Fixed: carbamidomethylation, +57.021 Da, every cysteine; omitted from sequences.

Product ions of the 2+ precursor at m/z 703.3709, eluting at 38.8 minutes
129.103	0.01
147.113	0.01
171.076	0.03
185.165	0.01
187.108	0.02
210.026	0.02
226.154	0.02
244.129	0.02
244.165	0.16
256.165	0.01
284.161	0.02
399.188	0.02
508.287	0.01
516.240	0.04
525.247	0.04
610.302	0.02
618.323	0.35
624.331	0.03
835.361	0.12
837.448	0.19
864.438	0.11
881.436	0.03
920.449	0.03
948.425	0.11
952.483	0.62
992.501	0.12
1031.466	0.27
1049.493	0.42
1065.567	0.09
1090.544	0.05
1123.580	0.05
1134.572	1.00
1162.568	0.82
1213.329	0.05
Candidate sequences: unknown

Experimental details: Protein cleavage by trypsin. These spectra were measured on Q Exactive.